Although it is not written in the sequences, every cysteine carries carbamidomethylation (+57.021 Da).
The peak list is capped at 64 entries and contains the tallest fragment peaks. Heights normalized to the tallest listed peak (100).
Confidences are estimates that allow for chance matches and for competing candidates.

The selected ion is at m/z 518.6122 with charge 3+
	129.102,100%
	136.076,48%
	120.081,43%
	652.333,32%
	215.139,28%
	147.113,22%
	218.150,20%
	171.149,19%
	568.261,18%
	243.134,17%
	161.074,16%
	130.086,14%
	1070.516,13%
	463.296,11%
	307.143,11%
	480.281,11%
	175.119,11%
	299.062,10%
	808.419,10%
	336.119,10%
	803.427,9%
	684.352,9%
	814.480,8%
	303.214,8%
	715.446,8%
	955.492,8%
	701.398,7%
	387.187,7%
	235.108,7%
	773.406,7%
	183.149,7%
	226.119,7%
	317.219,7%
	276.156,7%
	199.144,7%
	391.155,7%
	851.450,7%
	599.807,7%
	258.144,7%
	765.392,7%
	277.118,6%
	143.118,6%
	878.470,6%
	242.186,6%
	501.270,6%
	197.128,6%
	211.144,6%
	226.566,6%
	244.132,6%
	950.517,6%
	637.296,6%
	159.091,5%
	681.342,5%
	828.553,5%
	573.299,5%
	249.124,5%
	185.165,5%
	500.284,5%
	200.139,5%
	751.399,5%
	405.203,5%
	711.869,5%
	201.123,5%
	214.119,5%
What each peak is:
147.113  y1 +K
218.150  y2 +A
317.219  y3 +V
480.281  y4 +Y
652.333  y6 +GD
751.399  y7 +V
808.419  y8 +G
955.492  y9 +F
1070.516  y10 +D
599.807  y11^2+ +K
243.134  b2 +IE
803.427  b7
129.102  y1-18
130.086  y1-17
200.139  y2-18
201.123  y2-17
711.869  y13-18^2+
215.139  a2
214.119  GVG internal
242.186  LK internal
336.119  GDY internal
120.081  immonium F
136.076  immonium Y
Likeliest peptide: IELKDFGVGDYVAK (very strong)
Theoretical neutral mass: 1552.8137 Da
Precursor mass error: +0.7 ppm
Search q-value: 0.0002
From protein: Uncharacterized protein (Ferpe_2032, H9UEY6)
Residues: 39-52
Species: Fervidobacterium pennivorans

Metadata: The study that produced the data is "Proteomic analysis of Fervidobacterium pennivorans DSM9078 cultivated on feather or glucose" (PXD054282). Organism of origin: Fervidobacterium pennivorans DSM 9078. Conditions of this sample: strain: DSM 9078; genome: CP003260. Digested with trypsin. Spectra from Orbitrap Exploris 480.